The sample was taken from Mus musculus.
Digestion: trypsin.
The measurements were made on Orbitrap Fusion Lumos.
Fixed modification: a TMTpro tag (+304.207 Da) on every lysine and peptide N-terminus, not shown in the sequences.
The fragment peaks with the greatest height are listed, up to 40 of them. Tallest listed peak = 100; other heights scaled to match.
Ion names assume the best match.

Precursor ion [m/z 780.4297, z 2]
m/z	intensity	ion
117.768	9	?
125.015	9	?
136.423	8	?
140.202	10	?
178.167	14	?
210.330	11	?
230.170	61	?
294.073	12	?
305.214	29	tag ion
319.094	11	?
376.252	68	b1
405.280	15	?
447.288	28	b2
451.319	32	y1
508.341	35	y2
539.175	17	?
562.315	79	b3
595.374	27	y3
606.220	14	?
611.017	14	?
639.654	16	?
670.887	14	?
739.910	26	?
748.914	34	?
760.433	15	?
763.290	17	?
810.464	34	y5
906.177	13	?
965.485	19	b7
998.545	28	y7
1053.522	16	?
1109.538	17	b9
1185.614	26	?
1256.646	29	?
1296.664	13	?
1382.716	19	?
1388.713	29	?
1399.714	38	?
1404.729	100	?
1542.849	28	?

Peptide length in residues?
It contains 10 residues.

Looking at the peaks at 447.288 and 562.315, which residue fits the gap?
The match is aspartate (D): gap 115.027, residue mass 115.027.

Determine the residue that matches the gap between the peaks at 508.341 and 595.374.
Measured gap 87.033 versus residue mass 87.032: a match to serine (S).

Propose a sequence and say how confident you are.
AADSTSQSGK (prob. 0.99)

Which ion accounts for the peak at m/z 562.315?
At m/z 562.315 the ion is b3, which denotes the first 3 residues (AAD), charge 1+.

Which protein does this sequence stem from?
Activating transcription factor 7-interacting protein 1 (Atf7ip, Q7TT18), residues 984 to 993.